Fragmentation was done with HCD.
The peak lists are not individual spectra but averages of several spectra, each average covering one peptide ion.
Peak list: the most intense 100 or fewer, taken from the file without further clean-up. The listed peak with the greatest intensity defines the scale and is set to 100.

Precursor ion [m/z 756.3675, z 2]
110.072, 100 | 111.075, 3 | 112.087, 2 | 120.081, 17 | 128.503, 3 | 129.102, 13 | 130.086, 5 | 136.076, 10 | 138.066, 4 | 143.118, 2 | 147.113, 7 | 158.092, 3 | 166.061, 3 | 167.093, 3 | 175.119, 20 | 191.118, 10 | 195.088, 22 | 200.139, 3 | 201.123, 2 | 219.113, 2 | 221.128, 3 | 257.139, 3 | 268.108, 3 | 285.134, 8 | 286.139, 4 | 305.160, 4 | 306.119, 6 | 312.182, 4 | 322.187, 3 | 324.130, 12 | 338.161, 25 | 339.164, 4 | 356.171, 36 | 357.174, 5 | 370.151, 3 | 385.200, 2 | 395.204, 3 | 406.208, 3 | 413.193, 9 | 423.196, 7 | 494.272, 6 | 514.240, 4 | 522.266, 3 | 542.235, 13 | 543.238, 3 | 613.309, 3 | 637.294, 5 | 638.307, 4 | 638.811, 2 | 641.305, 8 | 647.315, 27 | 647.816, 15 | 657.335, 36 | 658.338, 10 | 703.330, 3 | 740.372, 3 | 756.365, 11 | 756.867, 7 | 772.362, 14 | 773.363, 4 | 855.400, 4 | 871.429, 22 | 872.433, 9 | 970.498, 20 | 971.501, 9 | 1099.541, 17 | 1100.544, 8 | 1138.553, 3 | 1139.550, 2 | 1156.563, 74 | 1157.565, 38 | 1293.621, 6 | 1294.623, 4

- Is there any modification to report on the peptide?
  None to report.

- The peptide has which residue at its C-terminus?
  Arginine, R.

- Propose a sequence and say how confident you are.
  AFHGEVVDYATFR - confident

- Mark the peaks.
  H immonium	110.07
H immonium iso1	111.08
R-NH3 immonium	112.09
F immonium	120.08
Y immonium	136.08
y1-NH3	158.09
int(HG-CO)	167.09
y1	175.12
a2	191.12
int(HG)	195.09
b2	219.11
int(FH-CO)	257.14
int(FH)	285.13
int(GEV)	286.14
y2-NH3	305.16
int(HGE-H2O)	306.12
y2	322.19
int(HGE)	324.13
b3-H2O	338.16
b3-H2O iso1	339.16
b3	356.17
b3 iso1	357.17
a4	385.20
y3-NH3	406.21
b4	413.19
int(HGEV)	423.20
y4	494.27
a5	514.24
b5	542.24
b5 iso1	543.24
a6	613.31
y11-H2O(2+)	638.31
y11-H2O(2+) iso1	638.81
b6	641.31
y11(2+)	647.32
y11(2+) iso1	647.82
y5	657.34
y5 iso1	658.34
b7	740.37
p(2+)	756.37
p(2+) iso1	756.87
y6	772.36
y6 iso1	773.36
b8	855.40
y7	871.43
y7 iso1	872.43
y8	970.50
y8 iso1	971.50
y9	1099.54
y9 iso1	1100.54
y10-H2O	1138.55
y10-H2O iso1	1139.55
y10	1156.56
y10 iso1	1157.57
y11	1293.62
y11 iso1	1294.62

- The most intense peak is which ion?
  m/z 110.072 is due to H immonium, that is, the immonium ion of histidine.

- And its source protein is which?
  Uncharacterized protein YeaO (yeaO, P76243), residues 53 to 65.